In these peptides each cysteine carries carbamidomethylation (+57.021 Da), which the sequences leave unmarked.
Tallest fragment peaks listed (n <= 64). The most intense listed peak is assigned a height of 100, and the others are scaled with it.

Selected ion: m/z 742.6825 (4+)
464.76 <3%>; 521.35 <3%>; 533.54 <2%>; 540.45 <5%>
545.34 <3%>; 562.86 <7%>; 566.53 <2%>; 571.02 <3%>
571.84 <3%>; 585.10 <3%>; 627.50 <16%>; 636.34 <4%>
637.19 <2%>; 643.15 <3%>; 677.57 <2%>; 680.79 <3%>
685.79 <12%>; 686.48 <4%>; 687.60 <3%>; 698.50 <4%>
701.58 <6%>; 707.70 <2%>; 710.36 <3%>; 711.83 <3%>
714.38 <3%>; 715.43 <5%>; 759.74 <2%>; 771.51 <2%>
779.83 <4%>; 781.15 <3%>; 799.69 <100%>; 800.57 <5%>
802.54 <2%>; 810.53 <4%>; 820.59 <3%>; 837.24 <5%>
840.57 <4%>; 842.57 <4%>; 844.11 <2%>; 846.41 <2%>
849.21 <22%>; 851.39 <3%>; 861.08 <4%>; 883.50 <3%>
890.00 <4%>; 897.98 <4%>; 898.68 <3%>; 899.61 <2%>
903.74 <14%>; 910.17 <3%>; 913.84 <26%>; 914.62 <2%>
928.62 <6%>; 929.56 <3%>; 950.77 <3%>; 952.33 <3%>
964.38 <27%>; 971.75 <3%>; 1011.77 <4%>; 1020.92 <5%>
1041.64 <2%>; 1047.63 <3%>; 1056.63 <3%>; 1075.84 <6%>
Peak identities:
ion	m/z
y14^2+	799.69
y17^2+	964.38
y16^2+	913.84
y15^2+	849.21
y25-H2O^3+	903.74
b13^2+	685.79
b9	928.62
b5	540.45
b9 M+1	929.56
b10	1041.64
First choice: LQQAVM(+15.99)LGALTEVPVPTRFLFILLGPK - 0.90
Modified residues: oxidation on M6
Molecular formula: C140H231N33O35S
Monoisotopic mass: 2966.7031 Da
Mass error: -0.7 ppm
Matched intensity: 53%
Backbone bonds with an ion: 6 of 26
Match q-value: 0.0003
Measured neutral mass: 2966.701 Da
Order taken from the database: L1-V5, M6-A9, P14-K27

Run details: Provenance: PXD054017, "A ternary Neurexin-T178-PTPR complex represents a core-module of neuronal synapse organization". The study's record names Mus musculus and Rattus norvegicus. Sample details: material: brain membrane fraction; treatment: affinity purification with anti-TAFA2; method: Orbitrap Elite, CID top10. The digest was prepared with trypsin. Precursor fragmentation: CID. MS2 resolution: low (0.5 m/z tolerance).